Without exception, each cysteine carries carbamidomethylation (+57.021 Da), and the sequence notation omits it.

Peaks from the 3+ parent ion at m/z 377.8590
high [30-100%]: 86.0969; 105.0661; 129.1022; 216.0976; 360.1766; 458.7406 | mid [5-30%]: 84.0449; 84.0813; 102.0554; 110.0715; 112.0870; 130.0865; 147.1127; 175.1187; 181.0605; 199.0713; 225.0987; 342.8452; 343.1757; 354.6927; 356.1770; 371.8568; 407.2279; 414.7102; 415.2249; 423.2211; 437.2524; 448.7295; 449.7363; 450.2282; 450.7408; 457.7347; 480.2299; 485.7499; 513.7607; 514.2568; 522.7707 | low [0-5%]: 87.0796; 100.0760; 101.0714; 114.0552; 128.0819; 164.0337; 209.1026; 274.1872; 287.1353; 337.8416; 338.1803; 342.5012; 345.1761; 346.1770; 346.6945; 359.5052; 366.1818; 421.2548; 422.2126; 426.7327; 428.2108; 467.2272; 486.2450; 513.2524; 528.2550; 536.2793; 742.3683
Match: SQAH[+15.9949]RDFVR (0.70)
Matched peaks: {"84.04": "imm. Q-17", "101.07": "imm. Q", "110.07": "imm. H", "112.09": "imm. R-17", "175.12": "y1", "199.07": "b2-17", "216.10": "b2", "225.10": "int. AH[+15.9949]", "274.19": "y2", "287.14": "b3", "338.18": "y5-17(2+)", "346.69": "y5(2+)", "371.86": "p-18(3+)", "414.71": "y6-17(2+)", "421.25": "y3", "423.22": "y6(2+)", "449.74": "y7-18(2+)", "450.23": "y7-17(2+)", "458.74": "y7(2+)", "513.76": "y8-18(2+)", "514.26": "y8-17(2+)", "522.77": "y8(2+)", "536.28": "y4"}

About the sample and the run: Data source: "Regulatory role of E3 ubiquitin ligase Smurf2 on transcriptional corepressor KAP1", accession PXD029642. The material is from Homo sapiens. HEK293T cells co-transfected (PEI); NP-40 lysis; anti-FLAG (or anti-MYC) immunoprecipitation; urea elution; LC-MS/MS on Q Exactive; Proteome Discoverer searches including GlyGly (ubiquitin remnant) and phospho modifications. Sample details: strain: HEK293T; material: cells; genotype: FLAG-KAP1 overexpression. Peptides were produced with trypsin as the protease. Instrument and fragmentation method: Q Exactive, HCD.